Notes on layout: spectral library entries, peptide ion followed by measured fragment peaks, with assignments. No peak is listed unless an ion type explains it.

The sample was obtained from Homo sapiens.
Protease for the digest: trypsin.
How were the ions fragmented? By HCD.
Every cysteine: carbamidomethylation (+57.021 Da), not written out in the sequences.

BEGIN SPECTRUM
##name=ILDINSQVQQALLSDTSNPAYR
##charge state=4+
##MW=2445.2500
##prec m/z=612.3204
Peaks
101.07=198 = imm(Q)
136.08=315 = imm(Y)
157.13=90 = int AL-CO
175.12=282 = y1
183.11=69 = int LS-H2O
185.13=89 = int AL
199.18=915 = a2
200.10=71 = int QA
200.14=145 = int IN-CO
201.12=201 = int LS
216.10=78 = int SQ
227.18=490 = b2
228.13=179 = int IN
229.12=108 = int LD
253.64=203 = y4++
257.12=80 = int QQ
313.19=72 = int QAL
330.14=96 = int NSQ
338.18=118 = y2
342.20=266 = b3
343.16=66 = int DIN
409.22=139 = y3
455.29=65 = b4
489.25=141 = y4-NH3
506.27=1000 = y4
569.33=71 = b5
620.32=258 = y5
707.35=236 = y6
784.42=74 = b7
808.39=227 = y7
923.42=133 = y8
993.42=71 = y9-NH3
1010.45=315 = y9
1123.55=114 = y10
END SPECTRUM
ID confidence: secure, 99%